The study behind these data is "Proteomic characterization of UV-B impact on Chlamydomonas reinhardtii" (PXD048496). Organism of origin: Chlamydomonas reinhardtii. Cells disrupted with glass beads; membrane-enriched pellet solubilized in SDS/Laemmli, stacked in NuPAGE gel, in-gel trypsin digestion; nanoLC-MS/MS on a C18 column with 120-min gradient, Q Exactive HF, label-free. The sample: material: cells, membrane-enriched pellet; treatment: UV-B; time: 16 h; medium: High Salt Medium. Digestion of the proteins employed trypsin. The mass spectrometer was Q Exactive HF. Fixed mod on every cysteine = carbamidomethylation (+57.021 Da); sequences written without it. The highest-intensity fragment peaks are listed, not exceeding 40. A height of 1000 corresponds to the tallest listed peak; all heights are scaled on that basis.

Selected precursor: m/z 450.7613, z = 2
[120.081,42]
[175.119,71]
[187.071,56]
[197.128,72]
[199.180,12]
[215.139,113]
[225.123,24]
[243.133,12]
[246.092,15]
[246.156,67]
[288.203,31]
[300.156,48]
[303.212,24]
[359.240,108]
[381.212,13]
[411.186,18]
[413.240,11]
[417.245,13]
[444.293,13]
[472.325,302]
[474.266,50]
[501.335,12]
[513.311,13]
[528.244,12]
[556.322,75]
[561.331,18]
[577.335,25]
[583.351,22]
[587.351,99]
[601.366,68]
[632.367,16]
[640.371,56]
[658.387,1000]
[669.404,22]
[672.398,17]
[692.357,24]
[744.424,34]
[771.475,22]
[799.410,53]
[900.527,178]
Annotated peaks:
| m/z | ion |
|---|---|
| 175.12 | y1 |
| 246.16 | y2 |
| 359.24 | y3 |
| 472.33 | y4 |
| 601.37 | y5 |
| 658.39 | y6 |
| 771.48 | y7 |
| 243.13 | b2 |
| 300.16 | b3 |
| 583.35 | y5-H2O |
| 640.37 | y6-H2O |
| 225.12 | b2-H2O |
| 411.19 | b4-H2O |
| 215.14 | a2 |
| 187.07 | int GE |
| 413.24 | int IGEL |
Shortlist: {"EIGELIAR": "near certain"}
PTMs: none
Monoisotopic mass: 899.5076 Da
Share of listed intensity explained: 69%
Cleavages seen: 7 of 7
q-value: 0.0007
Protein: Mitochondrial chaperonin 60 (cpn60C, I2FKQ9)
Taxon: Chlamydomonas reinhardtii
Precursor neutral mass: 899.508 Da
Residues the ladder does not order: none